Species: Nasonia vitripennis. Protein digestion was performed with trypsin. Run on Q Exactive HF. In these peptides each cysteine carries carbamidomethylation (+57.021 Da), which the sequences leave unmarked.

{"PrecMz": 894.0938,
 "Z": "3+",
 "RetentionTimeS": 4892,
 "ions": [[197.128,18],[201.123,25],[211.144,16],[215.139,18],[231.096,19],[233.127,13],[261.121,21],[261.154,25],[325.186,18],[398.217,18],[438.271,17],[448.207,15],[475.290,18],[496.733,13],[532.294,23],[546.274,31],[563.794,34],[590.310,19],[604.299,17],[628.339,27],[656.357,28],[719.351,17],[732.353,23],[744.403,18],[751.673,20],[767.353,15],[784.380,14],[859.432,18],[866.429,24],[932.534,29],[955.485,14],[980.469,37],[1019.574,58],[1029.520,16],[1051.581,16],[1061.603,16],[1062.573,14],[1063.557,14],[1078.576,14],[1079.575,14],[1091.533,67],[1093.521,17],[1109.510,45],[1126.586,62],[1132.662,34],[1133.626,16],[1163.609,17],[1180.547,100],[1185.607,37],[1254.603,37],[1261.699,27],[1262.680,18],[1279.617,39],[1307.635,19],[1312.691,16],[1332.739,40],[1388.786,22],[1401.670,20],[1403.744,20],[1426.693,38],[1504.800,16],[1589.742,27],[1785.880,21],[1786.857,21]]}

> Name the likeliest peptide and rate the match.
  YPITEYQPVYFVAENFEDAKEK 0.90

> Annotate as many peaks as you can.
y(10) 1180.547, b(9) 1091.533, y(9) 1109.510, y(11) 1279.617, y(12) 1426.693, b(10) 1254.603, y(8) 980.469, y(13) 1589.742, y(7) 866.429, internal PITEYQ 732.353, b(2) 261.121, y(15) 1785.880, b(11) 1401.670, y(5) 590.310, y(4) 475.290, internal QPV 325.186, b(5) 604.299, y(6) 719.351, b(6) 767.353, a(2) 233.127

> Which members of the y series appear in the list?
y4, y5, y6, y7, y8, y9, y10, y11, y12, y13 and y15.